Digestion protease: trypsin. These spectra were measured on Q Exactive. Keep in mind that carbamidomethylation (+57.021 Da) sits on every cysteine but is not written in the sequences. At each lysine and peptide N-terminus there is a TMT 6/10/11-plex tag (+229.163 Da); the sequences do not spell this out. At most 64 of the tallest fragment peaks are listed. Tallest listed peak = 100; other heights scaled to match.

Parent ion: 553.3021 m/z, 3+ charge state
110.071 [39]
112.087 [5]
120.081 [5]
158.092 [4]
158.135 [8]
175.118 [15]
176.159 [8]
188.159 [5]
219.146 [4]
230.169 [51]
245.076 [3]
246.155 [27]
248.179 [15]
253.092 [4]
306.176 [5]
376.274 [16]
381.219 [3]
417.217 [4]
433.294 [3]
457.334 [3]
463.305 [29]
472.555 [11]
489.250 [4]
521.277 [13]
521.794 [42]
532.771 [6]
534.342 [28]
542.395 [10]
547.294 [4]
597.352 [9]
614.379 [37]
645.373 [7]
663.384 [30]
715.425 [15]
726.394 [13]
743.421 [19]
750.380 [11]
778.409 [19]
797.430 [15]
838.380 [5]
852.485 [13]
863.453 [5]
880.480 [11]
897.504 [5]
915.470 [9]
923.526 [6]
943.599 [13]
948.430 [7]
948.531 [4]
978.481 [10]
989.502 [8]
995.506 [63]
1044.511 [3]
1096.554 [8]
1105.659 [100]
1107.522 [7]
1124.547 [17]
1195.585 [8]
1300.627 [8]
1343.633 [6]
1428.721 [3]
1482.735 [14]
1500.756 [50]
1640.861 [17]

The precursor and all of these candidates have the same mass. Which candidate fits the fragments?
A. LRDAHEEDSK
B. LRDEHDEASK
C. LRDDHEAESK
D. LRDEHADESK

Which one? B, LRDEHDEASK.

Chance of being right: 99%
Explained peaks:
m/z 376.274: y1
m/z 463.305: y2
m/z 534.342: y3
m/z 663.384: y4
m/z 778.409: y5
m/z 915.470: y6
m/z 1044.511: y7
m/z 614.379: b3
m/z 743.421: b4
m/z 880.480: b5
m/z 995.506: b6
m/z 1124.547: b7
m/z 1195.585: b8
m/z 645.373: y4-H2O
m/z 597.352: b3-NH3
m/z 726.394: b4-NH3
m/z 863.453: b5-NH3
m/z 978.481: b6-NH3
m/z 489.250: b6-H2O++
m/z 1107.522: b7-NH3
m/z 715.425: a4
m/z 852.485: a5
m/z 1096.554: a7
m/z 547.294: precursor-H2O+++
m/z 245.076: internal-DE
m/z 253.092: internal-HD
m/z 110.071: immonium H
m/z 112.087: immonium R-NH3
m/z 230.169: tag ion